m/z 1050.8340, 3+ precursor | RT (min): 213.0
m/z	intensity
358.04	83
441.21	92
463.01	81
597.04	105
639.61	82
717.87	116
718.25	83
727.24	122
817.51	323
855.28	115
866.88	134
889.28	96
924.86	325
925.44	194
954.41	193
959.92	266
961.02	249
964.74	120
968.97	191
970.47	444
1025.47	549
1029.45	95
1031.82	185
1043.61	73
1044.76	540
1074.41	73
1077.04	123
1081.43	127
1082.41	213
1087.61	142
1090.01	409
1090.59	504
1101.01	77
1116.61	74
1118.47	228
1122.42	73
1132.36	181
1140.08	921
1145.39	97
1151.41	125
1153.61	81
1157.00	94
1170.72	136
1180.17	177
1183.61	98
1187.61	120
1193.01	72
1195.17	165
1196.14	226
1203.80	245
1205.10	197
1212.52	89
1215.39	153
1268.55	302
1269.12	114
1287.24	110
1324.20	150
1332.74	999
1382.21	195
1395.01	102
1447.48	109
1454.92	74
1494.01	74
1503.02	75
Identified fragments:
717.87: y13^2
727.24: b6-18 or y20^3
817.51: y15^2
855.28: b7-18
866.88: y16^2
924.86: y17^2
954.41: b8-18
959.92: y18^2
1025.47: y19^2
1090.01: y20^2
1140.08: y21^2
1203.80: y22^2
1215.39: b10-17 or b22^2
1268.55: y23^2
1332.74: y24^2
Assignment: EEEVEEQVEMADVQAGVESLIDKFGLEK, very strong
Theoretical neutral mass: 3149.4962 Da; Mass error: -5.1 ppm; Matched intensity: 42%; Cleavages seen: 11 of 27; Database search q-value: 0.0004; Protein match: 4Fe-4S ferredoxin, iron-sulfur binding protein (dsmv_2381, S7TUM7); Position in protein: 137-164; Species: Desulfococcus multivorans; Residues the ladder does not order: E1-V4, Q14-A15, G16-K28

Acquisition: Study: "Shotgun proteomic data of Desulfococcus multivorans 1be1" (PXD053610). The sample analysed here came from Desulfococcus multivorans DSM 2059. Conditions of this sample: strain: 1be1 (DSM 2059); material: cells; extract: whole-cell lysate, tryptic digest (soluble proteins, shotgun). The peptides come from proteins digested with trypsin. Which instrument? Bruker Daltonics amaZon series. Low-resolution MS/MS; allow 0.5 m/z on fragment masses.